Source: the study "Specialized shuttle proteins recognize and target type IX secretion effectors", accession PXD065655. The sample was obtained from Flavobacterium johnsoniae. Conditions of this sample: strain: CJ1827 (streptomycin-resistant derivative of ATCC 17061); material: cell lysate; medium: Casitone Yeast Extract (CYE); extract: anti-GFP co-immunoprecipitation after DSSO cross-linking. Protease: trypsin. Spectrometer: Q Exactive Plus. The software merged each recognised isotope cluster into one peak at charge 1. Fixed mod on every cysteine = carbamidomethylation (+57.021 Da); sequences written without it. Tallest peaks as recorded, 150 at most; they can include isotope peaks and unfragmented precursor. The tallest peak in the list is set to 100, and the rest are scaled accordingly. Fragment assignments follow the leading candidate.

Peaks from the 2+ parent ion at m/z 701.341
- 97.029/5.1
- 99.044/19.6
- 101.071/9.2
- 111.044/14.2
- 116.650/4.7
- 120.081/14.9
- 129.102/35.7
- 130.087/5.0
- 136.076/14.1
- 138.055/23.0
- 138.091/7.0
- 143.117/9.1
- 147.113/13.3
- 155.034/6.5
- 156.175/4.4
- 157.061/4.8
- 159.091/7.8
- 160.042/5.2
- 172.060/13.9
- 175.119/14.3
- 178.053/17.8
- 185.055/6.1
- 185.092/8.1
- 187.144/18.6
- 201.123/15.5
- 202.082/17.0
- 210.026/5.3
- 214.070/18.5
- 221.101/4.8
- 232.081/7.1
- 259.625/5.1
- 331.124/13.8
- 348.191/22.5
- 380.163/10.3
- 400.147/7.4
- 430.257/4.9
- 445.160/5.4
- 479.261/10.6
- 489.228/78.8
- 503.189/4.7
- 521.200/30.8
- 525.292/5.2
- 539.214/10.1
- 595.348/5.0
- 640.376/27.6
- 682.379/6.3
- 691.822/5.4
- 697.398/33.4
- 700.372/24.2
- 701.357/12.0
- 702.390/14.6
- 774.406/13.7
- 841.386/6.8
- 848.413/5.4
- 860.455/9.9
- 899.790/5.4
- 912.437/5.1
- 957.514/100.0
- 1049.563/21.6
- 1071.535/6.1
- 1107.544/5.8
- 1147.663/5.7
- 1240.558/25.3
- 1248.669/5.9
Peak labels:
| m/z | ion |
|---|---|
| 175.119 | y1 +R |
| 640.376 | y6 |
| 697.398 | y7 +G |
| 860.455 | y8 +Y |
| 957.514 | y9 +P |
| 479.261 | y9²⁺ |
| 202.082 | b2 +SN |
| 331.124 | b3 +E |
| 185.055 | b2-NH3 |
| 136.076 | Imm-Y |
Call: SNENPYGPSPLAR
ID confidence: confident, 99%
PTMs: none | Theoretical neutral mass: 1400.6684 Da | From protein: Histidinol-phosphate aminotransferase (SAMN05444388_103200, A0A1M5KT58) | Species: Flavobacterium johnsoniae